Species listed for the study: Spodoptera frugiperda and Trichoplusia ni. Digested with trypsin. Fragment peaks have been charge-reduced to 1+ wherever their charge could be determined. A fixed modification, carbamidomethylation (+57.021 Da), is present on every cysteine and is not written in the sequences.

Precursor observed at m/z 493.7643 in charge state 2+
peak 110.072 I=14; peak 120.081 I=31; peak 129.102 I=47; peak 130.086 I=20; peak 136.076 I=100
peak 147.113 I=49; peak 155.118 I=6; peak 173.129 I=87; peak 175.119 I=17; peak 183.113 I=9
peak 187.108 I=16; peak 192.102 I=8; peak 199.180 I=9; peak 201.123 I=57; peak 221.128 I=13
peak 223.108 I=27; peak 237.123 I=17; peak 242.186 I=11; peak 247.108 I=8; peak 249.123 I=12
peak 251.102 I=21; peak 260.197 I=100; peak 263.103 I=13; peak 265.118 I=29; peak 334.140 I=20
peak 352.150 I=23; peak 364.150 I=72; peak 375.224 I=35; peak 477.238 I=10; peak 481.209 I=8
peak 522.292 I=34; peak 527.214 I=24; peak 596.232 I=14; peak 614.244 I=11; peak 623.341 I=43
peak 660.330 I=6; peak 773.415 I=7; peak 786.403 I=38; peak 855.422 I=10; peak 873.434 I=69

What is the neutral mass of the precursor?
Using (m/z − 1.00728) × 2, the mass is 985.514 Da.

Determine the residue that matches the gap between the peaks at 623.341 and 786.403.
The residue mass of tyrosine (Y) is 163.063, which matches the gap of 163.062.

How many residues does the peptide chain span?
8 residues.

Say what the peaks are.
147.113  y1
260.197  y2
375.224  y3
522.292  y4
623.341  y5
786.403  y6
873.434  y7
201.123  b2
129.102  y1-H2O
130.086  y1-NH3
242.186  y2-H2O
855.422  y7-H2O
183.113  b2-H2O
173.129  a2
221.128  int(TF-CO)
223.108  int(SY-CO)
237.123  int(YT-CO)
247.108  int(YT-H2O)
249.123  int(TF)
251.102  int(SY)
263.103  int(FD)
265.118  int(YT)
334.140  int(SYT-H2O)
352.150  int(SYT)
364.150  int(TFD)
477.238  int(TFDL)
527.214  int(YTFD)
120.081  imm F
136.076  imm Y

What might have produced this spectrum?
ISYTFDLK (confidence 99%)

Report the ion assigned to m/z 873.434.
The peak at m/z 873.434 is assigned to y7, which represents the last 7 residues (SYTFDLK), charge 1+.

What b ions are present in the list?
b2.

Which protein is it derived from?
Fatty acid synthase (SFRICE_016610, A0A2H1WN88, Spodoptera frugiperda), residues 219 to 226; it is shared, with other genes numbering 1.